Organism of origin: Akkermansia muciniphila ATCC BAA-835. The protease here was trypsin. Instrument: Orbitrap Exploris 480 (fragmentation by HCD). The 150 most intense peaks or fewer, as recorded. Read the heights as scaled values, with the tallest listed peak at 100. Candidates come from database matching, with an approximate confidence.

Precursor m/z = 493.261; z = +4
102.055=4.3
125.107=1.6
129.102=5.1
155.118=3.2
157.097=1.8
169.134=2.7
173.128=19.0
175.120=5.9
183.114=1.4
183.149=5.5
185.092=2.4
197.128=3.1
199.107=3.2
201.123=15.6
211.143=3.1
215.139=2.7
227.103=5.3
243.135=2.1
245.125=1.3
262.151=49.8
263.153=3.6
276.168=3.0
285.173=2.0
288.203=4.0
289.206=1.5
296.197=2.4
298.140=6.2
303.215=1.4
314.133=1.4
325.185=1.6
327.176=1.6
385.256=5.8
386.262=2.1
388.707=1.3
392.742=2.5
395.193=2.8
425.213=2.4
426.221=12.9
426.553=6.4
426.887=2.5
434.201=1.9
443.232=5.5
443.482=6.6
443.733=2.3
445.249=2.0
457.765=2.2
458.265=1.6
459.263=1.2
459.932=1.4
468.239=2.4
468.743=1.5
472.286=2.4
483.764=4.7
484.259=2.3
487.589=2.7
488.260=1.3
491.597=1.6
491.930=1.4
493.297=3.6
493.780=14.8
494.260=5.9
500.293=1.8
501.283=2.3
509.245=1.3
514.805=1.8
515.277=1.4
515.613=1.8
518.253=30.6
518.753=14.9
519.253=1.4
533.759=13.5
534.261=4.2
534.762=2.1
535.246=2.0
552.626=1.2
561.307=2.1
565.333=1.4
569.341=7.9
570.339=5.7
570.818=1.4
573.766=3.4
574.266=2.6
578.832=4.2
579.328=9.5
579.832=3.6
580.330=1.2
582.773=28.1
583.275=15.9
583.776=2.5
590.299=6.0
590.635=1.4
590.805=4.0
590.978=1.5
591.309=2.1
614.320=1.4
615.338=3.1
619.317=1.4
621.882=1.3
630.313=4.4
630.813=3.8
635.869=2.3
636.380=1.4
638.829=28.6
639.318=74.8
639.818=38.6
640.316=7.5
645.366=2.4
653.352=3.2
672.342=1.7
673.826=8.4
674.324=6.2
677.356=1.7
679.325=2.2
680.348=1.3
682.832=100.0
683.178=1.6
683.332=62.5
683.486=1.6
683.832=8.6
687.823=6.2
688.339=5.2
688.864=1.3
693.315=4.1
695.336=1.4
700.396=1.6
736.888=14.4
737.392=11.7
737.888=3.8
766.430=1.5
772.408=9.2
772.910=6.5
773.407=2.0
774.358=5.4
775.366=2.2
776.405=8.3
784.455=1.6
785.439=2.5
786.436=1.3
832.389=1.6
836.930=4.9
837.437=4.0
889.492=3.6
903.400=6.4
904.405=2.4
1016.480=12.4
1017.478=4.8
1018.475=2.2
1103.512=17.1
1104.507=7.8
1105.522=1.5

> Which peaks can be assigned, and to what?
102.06 immonium E | 173.13 a2 | 175.12 y1 | 183.11 b2-H2O | 201.12 b2 | 276.17 y2 | 298.14 int PEA | 314.13 int SPE | 395.19 y6-H2O++ | 426.22 y10+++ | 426.55 y10+++ isotope | 426.89 y10+++ 2nd isotope | 443.23 y15++++ | 443.48 y15++++ isotope | 443.73 y15++++ 2nd isotope | 468.24 y7++ | 468.74 y7++ isotope | 491.60 y12+++ | 491.93 y12+++ isotope | 494.26 int PEAPV | 515.28 y13+++ | 515.61 y13+++ isotope | 533.76 y8++ | 534.26 y8++ isotope | 534.76 y8++ 2nd isotope | 561.31 y4 | 590.30 y9++ | 590.81 y9++ isotope | 591.31 y9++ 2nd isotope | 630.31 y10-NH3++ | 630.81 y10-NH3++ isotope | 638.83 y10++ | 736.89 y12++ | 737.39 y12++ isotope | 737.89 y12++ 2nd isotope | 772.41 y13++ | 772.91 y13++ isotope | 773.41 y13++ 2nd isotope | 836.93 y14++ | 837.44 y14++ isotope

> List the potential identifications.
ISPEAPVPIMKMDRETR (confidence 99%)